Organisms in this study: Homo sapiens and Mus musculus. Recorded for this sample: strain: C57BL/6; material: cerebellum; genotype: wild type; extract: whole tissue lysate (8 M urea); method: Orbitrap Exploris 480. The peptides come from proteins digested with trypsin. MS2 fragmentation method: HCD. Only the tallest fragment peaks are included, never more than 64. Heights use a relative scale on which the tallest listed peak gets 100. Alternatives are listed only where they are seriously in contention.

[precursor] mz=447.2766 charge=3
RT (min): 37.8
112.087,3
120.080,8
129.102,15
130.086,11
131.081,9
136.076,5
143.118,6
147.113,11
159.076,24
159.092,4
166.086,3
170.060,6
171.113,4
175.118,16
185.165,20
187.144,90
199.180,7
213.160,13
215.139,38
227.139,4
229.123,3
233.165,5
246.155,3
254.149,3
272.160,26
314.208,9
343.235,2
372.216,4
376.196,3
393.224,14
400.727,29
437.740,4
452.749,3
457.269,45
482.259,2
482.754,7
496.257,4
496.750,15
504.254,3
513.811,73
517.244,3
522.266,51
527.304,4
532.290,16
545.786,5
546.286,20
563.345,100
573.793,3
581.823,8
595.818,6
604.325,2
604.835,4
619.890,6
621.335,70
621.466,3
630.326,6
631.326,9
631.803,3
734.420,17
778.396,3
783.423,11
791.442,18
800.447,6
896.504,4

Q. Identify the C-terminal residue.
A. Arginine, i.e. R.

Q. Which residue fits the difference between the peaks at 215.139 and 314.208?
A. The residue matching the gap of 99.069 is valine (V), residue mass 99.068.

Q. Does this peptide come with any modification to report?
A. Negative.

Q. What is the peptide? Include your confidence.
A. TLVLIGAQGVGRR - 0.99

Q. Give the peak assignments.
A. 112.087 Imm-R-NH3, 143.118 int(IG-CO), 171.113 int(IG), 175.118 y1, 185.165 int(LV-CO), 187.144 a2, 213.160 int(LV), 215.139 b2, 314.208 b3, 372.216 y7++, 400.727 y8++, 457.269 y9++, 513.811 y10++, 527.304 y5-NH3, 563.345 y11++, 619.890 y12++, 783.423 y8-NH3, 800.447 y8, 896.504 y9-NH3
Looks chimeric with: TGLVEFAR (2+, m/z 446.75): 159.076 b2, 246.155 y2, 272.160 b3, 393.224 y3, 522.266 y4, 621.335 y5, 734.420 y6, 791.442 y7